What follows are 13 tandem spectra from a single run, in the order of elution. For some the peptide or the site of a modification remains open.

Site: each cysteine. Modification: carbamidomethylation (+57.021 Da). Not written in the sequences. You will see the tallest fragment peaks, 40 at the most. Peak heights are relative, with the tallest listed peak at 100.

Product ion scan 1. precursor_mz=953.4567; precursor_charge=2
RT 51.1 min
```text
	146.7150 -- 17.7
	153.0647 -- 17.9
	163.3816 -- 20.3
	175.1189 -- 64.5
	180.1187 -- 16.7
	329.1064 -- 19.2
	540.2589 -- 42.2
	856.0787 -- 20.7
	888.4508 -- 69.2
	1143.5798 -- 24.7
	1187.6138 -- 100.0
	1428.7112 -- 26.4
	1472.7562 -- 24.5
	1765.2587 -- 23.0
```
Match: SNGSSPSTPTTPGSTSGGVAR picked at isotope +1
Assignment confidence: 40%
Other candidates: SN[+0.9840]GSSPSTPTTPGSTSGGVAR [15%]
Fragment matches for the first candidate: 175.12 is y1, 329.11 is b4-NH3, 888.45 is y10, 1187.61 is y13, 1472.76 is y16

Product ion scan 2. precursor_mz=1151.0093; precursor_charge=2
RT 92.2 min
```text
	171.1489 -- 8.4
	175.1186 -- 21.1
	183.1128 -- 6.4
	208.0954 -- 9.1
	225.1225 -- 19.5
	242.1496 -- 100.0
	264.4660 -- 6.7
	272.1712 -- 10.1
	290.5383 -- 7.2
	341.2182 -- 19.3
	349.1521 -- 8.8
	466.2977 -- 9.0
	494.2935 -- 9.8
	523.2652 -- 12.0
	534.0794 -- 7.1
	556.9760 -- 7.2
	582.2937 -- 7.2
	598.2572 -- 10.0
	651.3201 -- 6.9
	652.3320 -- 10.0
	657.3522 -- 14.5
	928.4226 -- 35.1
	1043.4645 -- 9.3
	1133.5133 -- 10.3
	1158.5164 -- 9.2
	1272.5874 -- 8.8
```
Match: LQVVN[+0.9840]EDDDDLDGGYQGYQR picked at isotope +1
Assignment confidence: 50%
Other candidates: LQVVNEDDDDLDGGYQGYQR picked at isotope +2 [35%]
Fragment matches for the first candidate: 175.12 is y1, 225.12 is b2-NH3, 242.15 is b2, 341.22 is b3, 349.15 is int. GYQ, 523.27 is y4, 651.32 is y5, 928.42 is y8

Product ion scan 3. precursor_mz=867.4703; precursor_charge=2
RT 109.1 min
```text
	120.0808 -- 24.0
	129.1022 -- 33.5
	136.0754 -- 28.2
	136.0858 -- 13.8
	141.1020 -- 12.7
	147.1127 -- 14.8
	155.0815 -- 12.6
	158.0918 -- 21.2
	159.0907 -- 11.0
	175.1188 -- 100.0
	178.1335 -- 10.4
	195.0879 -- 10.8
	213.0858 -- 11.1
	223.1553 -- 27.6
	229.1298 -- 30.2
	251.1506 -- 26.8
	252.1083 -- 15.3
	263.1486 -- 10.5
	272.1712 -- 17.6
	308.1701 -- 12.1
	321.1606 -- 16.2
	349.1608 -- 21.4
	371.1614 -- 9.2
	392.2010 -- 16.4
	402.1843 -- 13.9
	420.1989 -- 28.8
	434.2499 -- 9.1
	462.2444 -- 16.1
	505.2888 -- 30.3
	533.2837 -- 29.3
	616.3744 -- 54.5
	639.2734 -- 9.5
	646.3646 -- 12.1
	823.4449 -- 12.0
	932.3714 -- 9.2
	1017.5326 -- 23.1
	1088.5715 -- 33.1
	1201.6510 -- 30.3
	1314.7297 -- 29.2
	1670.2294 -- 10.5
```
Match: APGGHLLASGAADGTVALR
Assignment confidence: 90%
Fragment matches: 141.10 is a2, 155.08 is int. PG, 158.09 is y1-NH3, 175.12 is y1, 195.09 is int. GH, 223.16 is int. HL-CO, 251.15 is int. HL, 252.11 is int. GGH, 308.17 is int. GHL, 349.16 is int. PGGH, 392.20 is a5, 402.18 is b5-H2O, 420.20 is b5, 462.24 is int. PGGHL, 505.29 is a6, 533.28 is b6, 616.37 is y6, 646.36 is b7, 823.44 is y18-NH3++, 1017.53 is y11, 1088.57 is y12, 1201.65 is y13, 1314.73 is y14

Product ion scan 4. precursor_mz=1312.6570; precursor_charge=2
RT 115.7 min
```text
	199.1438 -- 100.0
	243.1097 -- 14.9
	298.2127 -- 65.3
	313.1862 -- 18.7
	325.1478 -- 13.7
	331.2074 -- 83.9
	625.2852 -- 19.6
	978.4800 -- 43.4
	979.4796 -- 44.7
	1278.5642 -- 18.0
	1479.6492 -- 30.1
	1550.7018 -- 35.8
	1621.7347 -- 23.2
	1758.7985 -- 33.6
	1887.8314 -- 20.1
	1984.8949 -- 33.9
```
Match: VVVVNQPEHAAAEGQ[+0.9840]DWFAQDVGR picked at isotope +1
Assignment confidence: 90%
Fragment matches: 199.14 is b2, 243.11 is int. NQ, 298.21 is b3, 313.19 is int. VVN, 331.21 is y3, 978.48 is y8, 979.48 is y8 iso1, 1479.65 is y13, 1550.70 is y14, 1621.73 is y15, 1758.80 is y16, 1887.83 is y17, 1984.89 is y18

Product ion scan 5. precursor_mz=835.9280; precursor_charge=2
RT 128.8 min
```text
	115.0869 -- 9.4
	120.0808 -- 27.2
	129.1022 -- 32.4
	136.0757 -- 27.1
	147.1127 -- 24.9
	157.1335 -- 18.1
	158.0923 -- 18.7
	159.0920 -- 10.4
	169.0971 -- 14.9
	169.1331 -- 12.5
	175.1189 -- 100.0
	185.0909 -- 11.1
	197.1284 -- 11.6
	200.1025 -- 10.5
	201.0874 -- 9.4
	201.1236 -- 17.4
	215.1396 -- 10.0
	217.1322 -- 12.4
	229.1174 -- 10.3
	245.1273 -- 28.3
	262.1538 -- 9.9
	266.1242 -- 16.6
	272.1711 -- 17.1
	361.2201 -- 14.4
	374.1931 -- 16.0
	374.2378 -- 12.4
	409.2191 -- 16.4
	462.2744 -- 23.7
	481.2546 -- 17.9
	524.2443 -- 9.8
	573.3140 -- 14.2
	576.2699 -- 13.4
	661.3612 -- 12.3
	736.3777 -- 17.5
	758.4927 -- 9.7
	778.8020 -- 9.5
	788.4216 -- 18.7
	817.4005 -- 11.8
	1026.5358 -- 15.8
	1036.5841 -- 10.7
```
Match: VETDSITHASPATVSR
Assignment confidence: 80%
Fragment matches: 158.09 is y1-NH3, 175.12 is y1, 201.12 is a2, 229.12 is b2, 245.13 is y2-NH3, 262.15 is y2, 361.22 is y3, 462.27 is y4, 788.42 is y8, 1026.54 is y10

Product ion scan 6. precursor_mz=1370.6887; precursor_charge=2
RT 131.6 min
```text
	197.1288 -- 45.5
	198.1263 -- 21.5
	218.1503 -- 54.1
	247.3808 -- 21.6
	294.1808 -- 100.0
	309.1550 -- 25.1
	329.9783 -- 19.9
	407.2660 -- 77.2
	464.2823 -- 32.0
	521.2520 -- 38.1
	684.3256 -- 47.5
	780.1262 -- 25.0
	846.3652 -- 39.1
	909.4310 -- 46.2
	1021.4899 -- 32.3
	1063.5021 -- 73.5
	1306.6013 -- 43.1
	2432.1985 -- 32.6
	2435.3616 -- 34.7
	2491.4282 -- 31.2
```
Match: IGVPPVLGAGEGGEGLGDTPGPGAYSTDAK picked at isotope +1
Assignment confidence: 60%
Fragment matches: 218.15 is y2, 294.18 is int. VPP, 309.16 is int. PGPG, 407.27 is int. PPVL, 464.28 is b5, 521.25 is y5, 684.33 is y6, 909.43 is y9, 1063.50 is y11

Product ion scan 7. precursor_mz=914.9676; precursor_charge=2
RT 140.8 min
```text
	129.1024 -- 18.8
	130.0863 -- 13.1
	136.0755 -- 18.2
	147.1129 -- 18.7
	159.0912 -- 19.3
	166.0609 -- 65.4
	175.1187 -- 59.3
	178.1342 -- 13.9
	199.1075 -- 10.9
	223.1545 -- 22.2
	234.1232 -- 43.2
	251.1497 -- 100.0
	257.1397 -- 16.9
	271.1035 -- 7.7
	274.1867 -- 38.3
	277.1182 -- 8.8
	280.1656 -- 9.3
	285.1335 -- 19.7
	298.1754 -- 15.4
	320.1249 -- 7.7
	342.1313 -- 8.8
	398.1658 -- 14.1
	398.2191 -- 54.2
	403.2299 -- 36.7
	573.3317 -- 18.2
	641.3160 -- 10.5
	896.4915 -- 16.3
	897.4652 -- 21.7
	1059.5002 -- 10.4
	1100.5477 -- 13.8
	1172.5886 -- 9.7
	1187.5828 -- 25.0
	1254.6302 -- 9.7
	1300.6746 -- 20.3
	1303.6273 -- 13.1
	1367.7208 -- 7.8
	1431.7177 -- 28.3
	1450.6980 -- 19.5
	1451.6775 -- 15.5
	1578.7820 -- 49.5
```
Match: IHFMLSSYAPIISAEK, carrying a sodium ion in place of a proton (+21.982 Da) at an undetermined site
Assignment confidence: 40%
Fragment matches: 129.10 is y1-H2O, 130.09 is y1-NH3, 136.08 is imm. Y, 147.11 is y1, 223.15 is a2, 251.15 is b2, 398.22 is b3, 1100.55 is y10, 1187.58 is y11, 1300.67 is y12, 1431.72 is y13, 1578.78 is y14

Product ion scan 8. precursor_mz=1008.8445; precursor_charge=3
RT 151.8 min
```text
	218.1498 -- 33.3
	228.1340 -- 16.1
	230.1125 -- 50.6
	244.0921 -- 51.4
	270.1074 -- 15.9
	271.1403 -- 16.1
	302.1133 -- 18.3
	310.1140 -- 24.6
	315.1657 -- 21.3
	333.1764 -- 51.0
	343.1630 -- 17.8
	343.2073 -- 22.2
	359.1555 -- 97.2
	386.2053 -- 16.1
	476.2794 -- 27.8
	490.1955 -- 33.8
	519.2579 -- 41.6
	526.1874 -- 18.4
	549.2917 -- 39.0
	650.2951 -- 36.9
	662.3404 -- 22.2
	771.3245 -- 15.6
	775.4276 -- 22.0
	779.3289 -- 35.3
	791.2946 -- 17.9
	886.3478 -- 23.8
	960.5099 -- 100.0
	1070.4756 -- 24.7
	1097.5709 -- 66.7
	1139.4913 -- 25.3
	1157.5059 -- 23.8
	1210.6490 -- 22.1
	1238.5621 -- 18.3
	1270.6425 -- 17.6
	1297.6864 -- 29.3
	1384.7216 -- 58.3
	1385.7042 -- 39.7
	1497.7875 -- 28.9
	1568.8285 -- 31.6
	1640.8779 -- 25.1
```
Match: SSSVSEGHDLASVQAALSSLHGQLGELSTR picked at isotope +1
Assignment confidence: 90%
Fragment matches: 228.13 is int. VQ, 244.09 is b3-H2O, 271.14 is int. QAA, 310.11 is int. GHD, 315.17 is int. SVQ, 343.16 is b4-H2O, 386.21 is int. ASVQ, 476.28 is y4, 549.29 is y10++, 662.34 is y6, 771.32 is b8, 775.43 is y7, 886.35 is b9, 960.51 is y9, 1070.48 is b11, 1097.57 is y10, 1139.49 is b12-H2O, 1157.51 is b12, 1210.65 is y11, 1238.56 is b13-H2O, 1297.69 is y12, 1384.72 is y13, 1497.79 is y14, 1568.83 is y15

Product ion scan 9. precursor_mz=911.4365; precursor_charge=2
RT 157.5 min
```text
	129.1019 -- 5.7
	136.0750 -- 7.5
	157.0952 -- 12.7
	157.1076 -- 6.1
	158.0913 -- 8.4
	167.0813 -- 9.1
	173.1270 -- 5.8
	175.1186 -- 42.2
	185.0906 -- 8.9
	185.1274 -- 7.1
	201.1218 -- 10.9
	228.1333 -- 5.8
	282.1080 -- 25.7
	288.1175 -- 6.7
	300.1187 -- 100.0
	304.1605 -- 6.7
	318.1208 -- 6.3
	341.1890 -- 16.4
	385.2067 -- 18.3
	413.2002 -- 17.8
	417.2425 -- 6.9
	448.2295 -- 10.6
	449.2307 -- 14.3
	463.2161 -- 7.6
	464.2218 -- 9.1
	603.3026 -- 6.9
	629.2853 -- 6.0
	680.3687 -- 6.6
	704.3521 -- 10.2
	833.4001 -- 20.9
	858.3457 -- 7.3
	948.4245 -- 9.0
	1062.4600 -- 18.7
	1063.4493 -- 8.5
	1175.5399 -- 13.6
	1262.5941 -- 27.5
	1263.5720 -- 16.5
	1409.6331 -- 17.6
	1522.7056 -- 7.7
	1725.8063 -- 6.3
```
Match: PSDLFSLNDETGELER
Assignment confidence: 99%
Fragment matches: 157.10 is a2, 157.11 is y1-H2O, 158.09 is y1-NH3, 167.08 is b2-H2O, 173.13 is int. SL-CO, 175.12 is y1, 185.09 is b2, 201.12 is int. SL, 228.13 is int. LN, 282.11 is b3-H2O, 288.12 is int. ETG, 300.12 is b3, 304.16 is y2, 385.21 is a4, 413.20 is b4, 417.24 is y3, 463.22 is int. SDLF, 603.30 is y5, 629.29 is b6-H2O, 704.35 is y6, 833.40 is y7, 948.42 is y8, 1062.46 is y9, 1175.54 is y10, 1262.59 is y11, 1409.63 is y12, 1522.71 is y13

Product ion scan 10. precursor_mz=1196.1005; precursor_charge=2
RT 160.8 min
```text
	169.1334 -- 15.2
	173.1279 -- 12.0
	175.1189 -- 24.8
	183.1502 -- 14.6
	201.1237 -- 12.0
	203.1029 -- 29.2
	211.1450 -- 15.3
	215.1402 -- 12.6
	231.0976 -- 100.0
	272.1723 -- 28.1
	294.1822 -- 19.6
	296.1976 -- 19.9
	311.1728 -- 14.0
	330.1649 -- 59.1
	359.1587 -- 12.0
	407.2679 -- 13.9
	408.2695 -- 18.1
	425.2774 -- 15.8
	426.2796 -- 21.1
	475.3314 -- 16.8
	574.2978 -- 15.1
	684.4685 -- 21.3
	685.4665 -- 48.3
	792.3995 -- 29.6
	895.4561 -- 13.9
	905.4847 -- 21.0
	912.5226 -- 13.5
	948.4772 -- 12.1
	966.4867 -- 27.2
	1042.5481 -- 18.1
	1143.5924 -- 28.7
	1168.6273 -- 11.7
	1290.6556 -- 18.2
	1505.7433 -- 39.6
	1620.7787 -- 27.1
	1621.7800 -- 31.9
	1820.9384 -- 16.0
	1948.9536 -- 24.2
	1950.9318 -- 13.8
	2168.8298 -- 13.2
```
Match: TEVIGASIDSQFTHLAFSNTPR
Assignment confidence: 99%
Fragment matches: 173.13 is int. SI-CO, 175.12 is y1, 201.12 is int. SI, 203.10 is a2, 231.10 is b2, 272.17 is y2, 330.16 is b3, 574.30 is y5, 792.40 is y7, 905.48 is y8, 1042.55 is y9, 1143.59 is y10, 1290.66 is y11, 1505.74 is y13, 1620.78 is y14, 1621.78 is y14 iso1, 1948.95 is y18

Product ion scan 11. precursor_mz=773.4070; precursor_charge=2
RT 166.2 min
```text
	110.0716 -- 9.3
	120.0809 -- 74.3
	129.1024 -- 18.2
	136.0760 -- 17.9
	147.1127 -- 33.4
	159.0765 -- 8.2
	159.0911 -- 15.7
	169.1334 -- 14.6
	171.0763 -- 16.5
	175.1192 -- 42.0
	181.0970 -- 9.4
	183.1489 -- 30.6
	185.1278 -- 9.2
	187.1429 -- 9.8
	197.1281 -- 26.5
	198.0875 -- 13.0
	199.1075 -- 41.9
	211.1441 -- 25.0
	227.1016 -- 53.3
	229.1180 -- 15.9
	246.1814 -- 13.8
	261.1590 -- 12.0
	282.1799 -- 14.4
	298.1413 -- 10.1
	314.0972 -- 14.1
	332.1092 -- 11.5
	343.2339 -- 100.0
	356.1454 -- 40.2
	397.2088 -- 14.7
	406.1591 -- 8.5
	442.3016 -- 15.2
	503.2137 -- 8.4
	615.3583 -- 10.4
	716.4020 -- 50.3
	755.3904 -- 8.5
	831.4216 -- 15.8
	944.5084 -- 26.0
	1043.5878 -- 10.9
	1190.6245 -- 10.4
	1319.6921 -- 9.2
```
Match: PEEFVIDTALQQR
Assignment confidence: 99%
Fragment matches: 120.08 is imm. F, 175.12 is y1, 185.13 is int. AL, 199.11 is a2, 227.10 is b2, 229.12 is int. ID, 356.15 is b3, 406.16 is int. EEF, 503.21 is b4, 615.36 is y5, 716.40 is y6, 831.42 is y7, 944.51 is y8, 1043.59 is y9, 1319.69 is y11

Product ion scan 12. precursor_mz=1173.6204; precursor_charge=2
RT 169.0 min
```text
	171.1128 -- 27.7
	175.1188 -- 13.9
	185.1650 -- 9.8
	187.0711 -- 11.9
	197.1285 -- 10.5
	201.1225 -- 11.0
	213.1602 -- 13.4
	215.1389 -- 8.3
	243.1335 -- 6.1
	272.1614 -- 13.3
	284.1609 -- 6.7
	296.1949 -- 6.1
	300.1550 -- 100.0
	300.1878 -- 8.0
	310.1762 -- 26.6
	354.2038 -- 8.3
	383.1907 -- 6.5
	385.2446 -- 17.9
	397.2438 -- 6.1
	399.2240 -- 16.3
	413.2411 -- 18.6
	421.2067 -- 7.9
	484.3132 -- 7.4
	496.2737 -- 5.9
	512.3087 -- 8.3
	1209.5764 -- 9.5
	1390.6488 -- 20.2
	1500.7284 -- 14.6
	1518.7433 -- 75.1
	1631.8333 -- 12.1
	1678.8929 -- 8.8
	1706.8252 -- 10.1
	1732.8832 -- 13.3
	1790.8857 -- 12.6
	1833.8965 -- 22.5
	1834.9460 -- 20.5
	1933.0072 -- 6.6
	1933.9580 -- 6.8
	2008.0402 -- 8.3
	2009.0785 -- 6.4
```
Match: ELGVIVEGDTPRSSLTGGGFTPR picked at isotope +1
Assignment confidence: 60%
Fragment matches: 175.12 is y1, 215.14 is a2, 243.13 is b2, 272.16 is a3, 300.16 is b3, 399.22 is b4, 484.31 is a5, 512.31 is b5, 1833.90 is y18

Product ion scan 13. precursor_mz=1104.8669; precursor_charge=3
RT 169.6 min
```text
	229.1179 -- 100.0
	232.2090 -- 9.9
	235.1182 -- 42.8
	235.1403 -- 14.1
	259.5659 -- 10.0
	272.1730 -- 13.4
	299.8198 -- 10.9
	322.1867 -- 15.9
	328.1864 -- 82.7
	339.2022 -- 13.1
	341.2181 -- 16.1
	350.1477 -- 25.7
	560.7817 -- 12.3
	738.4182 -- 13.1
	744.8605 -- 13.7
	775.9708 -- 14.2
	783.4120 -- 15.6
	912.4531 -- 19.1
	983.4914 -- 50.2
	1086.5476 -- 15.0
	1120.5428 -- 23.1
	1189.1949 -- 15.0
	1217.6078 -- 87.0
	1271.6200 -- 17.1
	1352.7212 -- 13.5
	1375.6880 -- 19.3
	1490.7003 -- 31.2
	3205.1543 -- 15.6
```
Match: DLVYWLDKDSWADTIDSAPHAEYQAVFR picked at isotope +1
Assignment confidence: 90%
Fragment matches: 229.12 is b2, 235.12 is int. PH, 322.19 is y2, 328.19 is b3, 350.15 is int. YW, 560.78 is y9++, 783.41 is y6, 912.45 is y7, 983.49 is y8, 1120.54 is y9, 1217.61 is y10, 1271.62 is y11-NH3, 1375.69 is y12, 1490.70 is y13

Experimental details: The sample under study is from Chlamydomonas reinhardtii. Conditions of this sample: strain: M32; genotype: wild type; material: isolated cilia. Protease: trypsin. Mass spectrometer Q Exactive HF, fragmentation HCD.